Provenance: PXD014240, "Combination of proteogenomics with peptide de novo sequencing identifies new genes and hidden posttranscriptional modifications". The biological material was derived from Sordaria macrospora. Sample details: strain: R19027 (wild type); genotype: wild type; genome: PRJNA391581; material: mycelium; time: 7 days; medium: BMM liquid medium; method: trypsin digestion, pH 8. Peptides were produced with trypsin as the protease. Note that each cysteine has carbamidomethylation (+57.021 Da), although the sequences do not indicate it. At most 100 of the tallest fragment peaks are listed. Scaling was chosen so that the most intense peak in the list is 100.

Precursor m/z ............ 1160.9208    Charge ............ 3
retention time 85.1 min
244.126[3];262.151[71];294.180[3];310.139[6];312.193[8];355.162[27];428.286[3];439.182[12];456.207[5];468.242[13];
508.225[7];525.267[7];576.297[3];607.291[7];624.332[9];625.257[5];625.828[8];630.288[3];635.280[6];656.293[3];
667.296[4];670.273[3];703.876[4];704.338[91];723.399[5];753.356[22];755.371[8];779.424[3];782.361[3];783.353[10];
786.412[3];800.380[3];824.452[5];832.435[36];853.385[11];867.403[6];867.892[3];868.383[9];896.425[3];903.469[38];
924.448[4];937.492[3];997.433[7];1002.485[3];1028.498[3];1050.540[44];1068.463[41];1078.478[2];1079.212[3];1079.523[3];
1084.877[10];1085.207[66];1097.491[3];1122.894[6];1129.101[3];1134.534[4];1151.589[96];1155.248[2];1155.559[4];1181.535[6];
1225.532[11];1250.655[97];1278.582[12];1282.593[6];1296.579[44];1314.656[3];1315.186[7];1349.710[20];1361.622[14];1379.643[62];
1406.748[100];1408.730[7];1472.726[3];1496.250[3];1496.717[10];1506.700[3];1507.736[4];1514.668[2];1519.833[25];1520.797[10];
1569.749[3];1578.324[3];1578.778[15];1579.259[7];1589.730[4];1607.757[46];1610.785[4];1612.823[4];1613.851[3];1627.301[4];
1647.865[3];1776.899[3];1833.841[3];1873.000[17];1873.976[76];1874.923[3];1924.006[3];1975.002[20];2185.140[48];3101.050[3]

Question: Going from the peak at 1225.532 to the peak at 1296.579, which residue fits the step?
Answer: The spacing of 71.047 matches alanine (A), whose residue mass is 71.037.

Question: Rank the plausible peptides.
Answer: {"DLPPN(+0.98)EWKDEAPLTPEQLGVVTFAKPVMDSR": "high, 85%"}

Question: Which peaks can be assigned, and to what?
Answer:
m/z 262.15: y_2
m/z 294.18: internal-PLT-18
m/z 310.14: internal-PPN(+0.98)
m/z 312.19: internal-PLT
m/z 355.16: internal-PEQ
m/z 439.18: internal-PPN(+0.98)E
m/z 456.21: internal-TPEQ
m/z 468.24: internal-PEQL
m/z 508.23: y_4
m/z 525.27: internal-PEQLG
m/z 576.30: y_10(2+)
m/z 607.29: y_5
m/z 624.33: internal-PEQLGV
m/z 625.26: internal-PPN(+0.98)EW
m/z 625.83: y_11(2+)
m/z 667.30: b_6
m/z 703.88: y_13(2+)
m/z 704.34: y_6
m/z 753.36: internal-PPN(+0.98)EWK
m/z 824.45: y_15(2+)
m/z 832.44: y_7
m/z 853.39: b_7
m/z 903.47: y_8
m/z 937.49: y_17(2+)
m/z 1050.54: y_9
m/z 1078.48: b_9-18
m/z 1084.88: y_29(3+)
m/z 1151.59: y_10
m/z 1155.25: p-17(3+)
m/z 1225.53: b_10
m/z 1250.66: y_11
m/z 1278.58: b_11-18
m/z 1296.58: b_11
m/z 1349.71: y_12
m/z 1406.75: y_13
m/z 1506.70: b_13
m/z 1519.83: y_14
m/z 1569.75: y_28-17(2+)
m/z 1589.73: b_14-18
m/z 1607.76: b_14
m/z 1647.87: y_15
m/z 1776.90: y_16
m/z 1833.84: b_16
m/z 1873.98: y_17
m/z 1975.00: y_18
m/z 2185.14: y_20